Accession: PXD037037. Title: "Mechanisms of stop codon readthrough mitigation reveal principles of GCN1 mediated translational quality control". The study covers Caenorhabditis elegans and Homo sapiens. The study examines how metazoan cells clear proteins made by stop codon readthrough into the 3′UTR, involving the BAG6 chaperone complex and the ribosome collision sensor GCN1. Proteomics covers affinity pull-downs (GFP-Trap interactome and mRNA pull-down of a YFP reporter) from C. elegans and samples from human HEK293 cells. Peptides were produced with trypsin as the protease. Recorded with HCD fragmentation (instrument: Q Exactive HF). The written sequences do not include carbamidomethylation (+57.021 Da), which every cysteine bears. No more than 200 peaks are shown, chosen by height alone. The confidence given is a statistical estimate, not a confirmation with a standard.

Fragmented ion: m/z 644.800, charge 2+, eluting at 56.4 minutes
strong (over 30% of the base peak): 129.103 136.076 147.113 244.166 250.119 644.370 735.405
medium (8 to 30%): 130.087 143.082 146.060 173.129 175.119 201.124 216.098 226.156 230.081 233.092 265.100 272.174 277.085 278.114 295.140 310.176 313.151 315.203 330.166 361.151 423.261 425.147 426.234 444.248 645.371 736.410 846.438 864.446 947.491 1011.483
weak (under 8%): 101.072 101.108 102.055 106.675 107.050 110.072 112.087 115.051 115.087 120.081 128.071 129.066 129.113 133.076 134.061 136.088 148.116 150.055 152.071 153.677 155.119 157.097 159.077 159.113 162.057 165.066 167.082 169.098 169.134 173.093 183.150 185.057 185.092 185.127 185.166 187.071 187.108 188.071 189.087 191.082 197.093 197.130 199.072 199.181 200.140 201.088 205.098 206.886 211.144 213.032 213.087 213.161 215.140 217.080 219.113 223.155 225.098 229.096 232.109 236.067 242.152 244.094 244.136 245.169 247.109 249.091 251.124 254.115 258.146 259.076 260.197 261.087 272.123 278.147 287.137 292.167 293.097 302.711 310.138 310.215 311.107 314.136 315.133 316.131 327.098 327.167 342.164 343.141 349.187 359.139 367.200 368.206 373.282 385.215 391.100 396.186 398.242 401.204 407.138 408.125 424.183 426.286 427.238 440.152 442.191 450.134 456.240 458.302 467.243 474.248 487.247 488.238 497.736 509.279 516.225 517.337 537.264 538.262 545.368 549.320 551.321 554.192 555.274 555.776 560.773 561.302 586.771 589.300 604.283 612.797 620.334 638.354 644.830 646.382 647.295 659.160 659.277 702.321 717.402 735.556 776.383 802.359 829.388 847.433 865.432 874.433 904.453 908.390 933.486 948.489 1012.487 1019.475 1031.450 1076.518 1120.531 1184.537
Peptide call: NYM[Oxidation]EPSQIYK
Confidence: 99%
Close rivals: none close
Modified residues: oxidation on M3 | Cleavages seen: 8 of 9 | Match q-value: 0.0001 | Measured neutral mass: 1287.585 Da
Peak labels: 147.113 is y1+; 310.176 is y2+; 423.261 is y3+; 551.321 is y4+; 638.354 is y5+; 735.405 is y6+; 368.206 is y6++; 864.446 is y7+; 1011.483 is y8+; 278.114 is b2+; 425.147 is b3+; 554.192 is b4+; 129.103 is y1-H2O+; 130.087 is y1-NH3+; 292.167 is y2-H2O+; 846.438 is y7-H2O+; 947.491 is y8-CH4SO+; 497.736 is y8-NH3++; 261.087 is b2-NH3+; 361.151 is b3-CH4SO+; 407.138 is b3-H2O+; 408.125 is b3-NH3+; 250.119 is a2+; 612.797 is parent-CH4SO++; 295.140 is int PSQ-H2O; 313.151 is int PSQ; 314.136 is int EPS; 426.234 is int PSQI; 440.152 is int YM[Oxidation]E; 442.191 is int EPSQ; 589.300 is int PSQIY; 101.072 is immonium Q; 101.108 is immonium K; 102.055 is immonium E; 136.076 is immonium Y; 148.116 is y1+ 13C; 251.124 is a2+ 13C; 427.238 is int PSQI 13C; 736.410 is y6+ 13C; 948.489 is y8-CH4SO+ 13C; 1012.487 is y8+ 13C